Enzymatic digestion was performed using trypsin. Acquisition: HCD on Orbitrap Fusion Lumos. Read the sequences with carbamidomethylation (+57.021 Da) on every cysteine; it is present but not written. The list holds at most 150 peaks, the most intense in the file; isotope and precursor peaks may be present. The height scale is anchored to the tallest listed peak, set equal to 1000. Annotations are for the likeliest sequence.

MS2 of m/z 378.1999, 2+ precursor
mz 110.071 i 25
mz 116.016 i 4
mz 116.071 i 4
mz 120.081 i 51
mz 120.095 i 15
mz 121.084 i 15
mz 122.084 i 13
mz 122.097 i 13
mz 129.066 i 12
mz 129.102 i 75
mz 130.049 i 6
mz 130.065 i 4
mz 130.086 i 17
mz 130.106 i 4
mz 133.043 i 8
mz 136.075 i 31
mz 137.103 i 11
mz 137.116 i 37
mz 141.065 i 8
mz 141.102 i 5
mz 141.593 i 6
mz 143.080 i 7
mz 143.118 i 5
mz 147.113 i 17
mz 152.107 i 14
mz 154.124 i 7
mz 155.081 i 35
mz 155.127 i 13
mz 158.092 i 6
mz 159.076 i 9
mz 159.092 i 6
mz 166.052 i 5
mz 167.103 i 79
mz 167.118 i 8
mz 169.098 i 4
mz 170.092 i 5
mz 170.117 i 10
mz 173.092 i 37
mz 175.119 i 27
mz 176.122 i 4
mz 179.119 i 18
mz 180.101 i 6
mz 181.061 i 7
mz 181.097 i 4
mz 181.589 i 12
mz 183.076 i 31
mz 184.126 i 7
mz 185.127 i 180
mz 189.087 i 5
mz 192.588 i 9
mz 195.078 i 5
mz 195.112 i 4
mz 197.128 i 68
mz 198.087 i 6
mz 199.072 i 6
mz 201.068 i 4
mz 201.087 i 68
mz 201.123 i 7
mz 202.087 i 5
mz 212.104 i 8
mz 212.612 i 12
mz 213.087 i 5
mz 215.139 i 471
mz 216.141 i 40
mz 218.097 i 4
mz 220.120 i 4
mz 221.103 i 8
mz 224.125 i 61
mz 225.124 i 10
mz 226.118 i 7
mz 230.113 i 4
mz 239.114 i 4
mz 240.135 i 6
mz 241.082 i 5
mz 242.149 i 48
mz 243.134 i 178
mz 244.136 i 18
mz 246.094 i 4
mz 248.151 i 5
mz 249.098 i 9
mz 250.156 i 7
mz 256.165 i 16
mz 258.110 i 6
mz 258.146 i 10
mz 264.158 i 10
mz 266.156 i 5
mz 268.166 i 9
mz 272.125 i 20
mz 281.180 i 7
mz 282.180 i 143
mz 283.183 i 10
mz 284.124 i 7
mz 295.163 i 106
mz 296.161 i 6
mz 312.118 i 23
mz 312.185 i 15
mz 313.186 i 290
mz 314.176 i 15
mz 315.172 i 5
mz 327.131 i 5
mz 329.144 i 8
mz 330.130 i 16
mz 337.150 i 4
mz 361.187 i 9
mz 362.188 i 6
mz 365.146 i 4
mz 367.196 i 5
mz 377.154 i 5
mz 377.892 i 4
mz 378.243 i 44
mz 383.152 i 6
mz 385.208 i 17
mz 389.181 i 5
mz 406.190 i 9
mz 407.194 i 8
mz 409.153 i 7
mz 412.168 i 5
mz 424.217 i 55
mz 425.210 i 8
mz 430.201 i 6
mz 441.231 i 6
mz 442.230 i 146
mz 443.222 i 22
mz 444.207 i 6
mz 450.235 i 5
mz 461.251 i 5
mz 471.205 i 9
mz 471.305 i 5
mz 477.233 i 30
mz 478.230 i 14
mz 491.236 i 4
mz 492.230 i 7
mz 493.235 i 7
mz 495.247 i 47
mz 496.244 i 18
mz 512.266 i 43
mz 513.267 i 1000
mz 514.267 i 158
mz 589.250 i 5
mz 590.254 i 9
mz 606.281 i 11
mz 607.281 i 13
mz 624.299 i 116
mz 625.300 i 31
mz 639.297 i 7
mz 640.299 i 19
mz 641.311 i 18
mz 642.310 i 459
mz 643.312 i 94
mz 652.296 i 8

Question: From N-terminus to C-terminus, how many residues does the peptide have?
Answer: 7 residues long.

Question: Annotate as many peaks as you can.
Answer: 185.127 y1+ +R[+10.0083]; 242.149 y2+ +G; 313.186 y3+ +A; 442.230 y4+ +E; 513.267 y5+ +A; 642.310 y6+ +E; 243.134 b2+ +LE; 314.176 b3+ +A; 167.118 y1-H2O+; 424.217 y4-H2O+; 212.612 y4-H2O++; 624.299 y6-H2O+; 225.124 b2-H2O+; 296.161 b3-H2O+; 425.210 b4-H2O+; 215.139 a2+; 129.066 AG internal; 173.092 EA-CO internal; 183.076 EA-H2O internal; 201.087 EA internal; 258.110 EAG internal; 272.125 AEA internal; 312.118 EAE-H2O internal; 329.144 AEAG internal; 330.130 EAE internal; 216.141 a2+ M+1; 244.136 b2+ M+1; 514.267 y5+ M+1; 625.300 y6-H2O+ M+1; 643.312 y6+ M+1

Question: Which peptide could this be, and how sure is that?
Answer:
  LEAEAGR[+10.0083] (prob. 99%)

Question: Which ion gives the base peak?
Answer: At m/z 513.267: y5+, corresponding to the last 5 residues (AEAGR), charge 1+.

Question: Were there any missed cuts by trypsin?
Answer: No missed sites.